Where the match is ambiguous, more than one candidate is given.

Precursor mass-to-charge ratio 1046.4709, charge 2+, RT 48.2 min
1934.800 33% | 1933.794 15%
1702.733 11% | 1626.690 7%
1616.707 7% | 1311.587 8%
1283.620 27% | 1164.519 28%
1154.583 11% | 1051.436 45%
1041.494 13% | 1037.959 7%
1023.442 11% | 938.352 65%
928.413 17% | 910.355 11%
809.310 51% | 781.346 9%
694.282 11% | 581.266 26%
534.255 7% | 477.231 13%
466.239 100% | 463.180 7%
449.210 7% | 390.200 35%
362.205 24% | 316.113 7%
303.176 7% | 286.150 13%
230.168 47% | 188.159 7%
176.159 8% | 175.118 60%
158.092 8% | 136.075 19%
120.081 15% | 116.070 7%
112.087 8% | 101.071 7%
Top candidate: [TMT6plex]-C[Carbamidomethyl]SGC[Carbamidomethyl]DEIIFAEDYQR (0.99)
PTMs: a TMT 6/10/11-plex tag on the N-terminus, carbamidomethylation on C1 and carbamidomethylation on C4 | Elemental formula: C85[13C]4H135N22[15N]O31S2 | Precursor mass error: +1.5 ppm | Intensity explained: 91% | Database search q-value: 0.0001 | Precursor neutral mass: 2090.927 Da | Order not shown by the fragments: A10-E11
Matched peaks:
y1	175.118
y2	303.176
y3	466.239
y4	581.266
y6	781.346
y7	928.413
y8	1041.494
y9	1154.583
y10	1283.620
y14	1702.733
b1	390.200
b2	477.231
b3	534.255
b4	694.282
b5	809.310
b6	938.352
b7	1051.436
b8	1164.519
b9	1311.587
b12	1626.690
y1-NH3	158.092
y2-NH3	286.150
y3-NH3	449.210
a1	362.205
a6	910.355
a7	1023.442
prec-NH3(2+)	1037.959
AED internal	316.113
FAED internal	463.180
immonium Q	101.071
immonium R-NH3	112.087
immonium F	120.081
immonium Y	136.075
intact tag	230.168

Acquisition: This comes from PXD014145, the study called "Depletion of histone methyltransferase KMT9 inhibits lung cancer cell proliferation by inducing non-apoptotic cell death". This sample is of Homo sapiens origin. The sample: strain: A549; material: cells; time: 3 days after transfection; medium: DMEM with 10% fetal calf serum; mixed conditions: siControl and siKMT9alpha knock-down, 4 replicates each. Peptides were produced with trypsin as the protease. These are HCD spectra acquired on Q Exactive.